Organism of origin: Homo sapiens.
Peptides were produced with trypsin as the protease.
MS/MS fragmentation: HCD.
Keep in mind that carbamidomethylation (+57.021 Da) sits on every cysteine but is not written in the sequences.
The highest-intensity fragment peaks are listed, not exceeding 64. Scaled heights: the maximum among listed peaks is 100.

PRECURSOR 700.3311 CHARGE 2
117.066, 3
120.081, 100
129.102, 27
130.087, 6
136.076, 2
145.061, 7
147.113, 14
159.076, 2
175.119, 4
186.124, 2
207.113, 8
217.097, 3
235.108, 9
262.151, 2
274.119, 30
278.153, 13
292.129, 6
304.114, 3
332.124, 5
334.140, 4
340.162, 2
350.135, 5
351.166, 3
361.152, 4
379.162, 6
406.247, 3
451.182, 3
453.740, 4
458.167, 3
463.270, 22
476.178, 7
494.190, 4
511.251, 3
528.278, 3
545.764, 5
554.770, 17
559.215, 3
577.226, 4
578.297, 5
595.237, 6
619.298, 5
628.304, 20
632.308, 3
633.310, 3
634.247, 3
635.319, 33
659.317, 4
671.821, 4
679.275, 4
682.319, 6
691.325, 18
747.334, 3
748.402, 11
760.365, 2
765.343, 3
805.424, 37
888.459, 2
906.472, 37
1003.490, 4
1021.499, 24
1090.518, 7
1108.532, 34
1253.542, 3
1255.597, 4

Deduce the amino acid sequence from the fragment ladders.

The precursor has m/z 700.3311 and charge 2+, which gives a neutral mass of 1398.648 Da.

y series, reading in from the C-terminus, initial value water plus a proton (19.018):
y1 147.113: +128.095 = K
y2 278.153: +131.040 = M
y3 406.247: +128.094 = K
y4 463.270: +57.023 = G
y5 578.297: +115.027 = D
y6 635.319: +57.022 = G
y7 748.402: +113.083 = L/I
y8 805.424: +57.022 = G
y9 906.472: +101.048 = T
y10 1021.499: +115.027 = D
y11 1108.532: +87.033 = S
y12 1255.597: +147.065 = F
Subtract the last y ion from the whole peptide (MH+): 144.06 = a gap that may be G + S (this step gives no order)

b series, N-terminal end first, starting from the mass of a proton (1.007):
b2 145.061: +144.054 = a gap that may be G + S (this step gives no order)
b3 292.129: +147.068 = F
b4 379.162: +87.033 = S
b5 494.190: +115.028 = D
b6 595.237: +101.047 = T
b8 765.343: +170.106 = a gap that may be A + V, or G + L/I (this step gives no order)
b(n) 1253.542: +488.199 = a stretch that the mass alone does not identify
Remainder from the last b ion to MH+ minus water: 128.10 = K

These steps get as far as [gap 144.054]FSDTGLGDGKMK, leaving the gaps open. Read L as L or I.

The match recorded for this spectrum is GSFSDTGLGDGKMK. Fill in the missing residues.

144.054: GS, 144.053 by calculation
Whole peptide: calculated 1398.645 Da, measured 1398.648.

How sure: firm
Annotated peaks: a2 117.07, immonium F 120.08, y1-18 129.10, y1-17 130.09, b2 145.06, y1 147.11, internal-TG 159.08, internal-GK 186.12, internal-SF-28 207.11, internal-SF-18 217.10, internal-SF 235.11, b3-18 274.12, y2 278.15, b3 292.13, internal-SDT 304.11, internal-FSD-18 332.12, internal-FSD 350.14, a4 351.17, b4-18 361.15, b4 379.16, y3 406.25, internal-FSDT 451.18, y9^2+ 453.74, y4 463.27, b5-18 476.18, b5 494.19, y10^2+ 511.25, y11-18^2+ 545.76, y11^2+ 554.77, b6-18 577.23, y5 578.30, b6 595.24, y12-18^2+ 619.30, y12^2+ 628.30, b7-18 634.25, y6 635.32, y13^2+ 671.82, parent-18^2+ 691.33, b8-18 747.33, y7 748.40, b8 765.34, y8 805.42, y9-18 888.46, y9 906.47, y10-18 1003.49, y10 1021.50, y11-18 1090.52, y11 1108.53, b13 1253.54, y12 1255.60